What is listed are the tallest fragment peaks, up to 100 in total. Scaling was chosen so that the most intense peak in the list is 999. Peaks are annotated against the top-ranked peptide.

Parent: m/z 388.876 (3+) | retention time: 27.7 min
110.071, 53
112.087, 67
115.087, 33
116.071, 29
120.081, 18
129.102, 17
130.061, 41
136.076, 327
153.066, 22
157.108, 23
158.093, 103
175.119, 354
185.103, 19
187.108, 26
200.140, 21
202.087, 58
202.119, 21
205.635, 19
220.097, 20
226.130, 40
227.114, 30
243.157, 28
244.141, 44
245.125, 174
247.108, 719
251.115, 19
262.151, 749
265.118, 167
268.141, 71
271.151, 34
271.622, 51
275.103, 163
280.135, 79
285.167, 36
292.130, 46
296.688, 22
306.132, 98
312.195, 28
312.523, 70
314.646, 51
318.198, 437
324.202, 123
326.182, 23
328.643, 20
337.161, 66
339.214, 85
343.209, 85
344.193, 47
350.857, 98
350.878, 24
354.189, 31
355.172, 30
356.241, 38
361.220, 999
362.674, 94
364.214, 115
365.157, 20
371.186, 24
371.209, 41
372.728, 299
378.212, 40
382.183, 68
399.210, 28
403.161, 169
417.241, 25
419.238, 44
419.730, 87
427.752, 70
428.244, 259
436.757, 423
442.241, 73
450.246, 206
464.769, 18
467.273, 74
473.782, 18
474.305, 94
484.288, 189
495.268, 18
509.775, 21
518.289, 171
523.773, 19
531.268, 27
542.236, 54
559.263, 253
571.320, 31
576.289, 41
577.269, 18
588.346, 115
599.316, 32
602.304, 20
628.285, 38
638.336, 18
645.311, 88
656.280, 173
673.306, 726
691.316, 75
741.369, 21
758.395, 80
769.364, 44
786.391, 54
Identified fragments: 175.119 is y1 | 262.151 is y2 | 361.220 is y3 | 474.305 is y4 | 588.346 is y5 | 372.728 is y6++ | 436.757 is y7++ | 518.289 is y8++ | 577.269 is b4 | 691.316 is b5 | 157.108 is y1-H2O | 158.093 is y1-NH3 | 244.141 is y2-H2O | 245.125 is y2-NH3 | 343.209 is y3-H2O | 344.193 is y3-NH3 | 571.320 is y5-NH3 | 364.214 is y6-NH3++ | 427.752 is y7-H2O++ | 428.244 is y7-NH3++ | 509.775 is y8-NH3++ | 275.103 is b2-H2O | 403.161 is b3-H2O | 559.263 is b4-H2O | 280.135 is b4-H2O++ | 673.306 is b5-H2O | 786.391 is b6-H2O | 265.118 is a2 | 187.108 is internal VS | 243.157 is internal RN-CO | 271.151 is internal RN | 285.167 is internal QR | 292.130 is internal YQ | 399.210 is internal QRN | 112.087 is immonium R-NH3 | 136.076 is immonium Y
Candidate peptides:
- EYQRNIVSR	0.99
Modifications: none | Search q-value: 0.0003 | From protein: Pleckstrin homology-like domain family B member 2 (PHLDB2, Q86SQ0) | Protein positions: 753-761 | Species: Homo sapiens | Precursor neutral mass: 1163.606 Da

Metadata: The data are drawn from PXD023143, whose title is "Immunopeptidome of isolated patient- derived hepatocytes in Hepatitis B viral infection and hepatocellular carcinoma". Sampled organism(s): Homo sapiens. The spectra come from peptides that were not subjected to protease digestion. The fragmentation method was HCD, and the measurements were made on Orbitrap Fusion Lumos.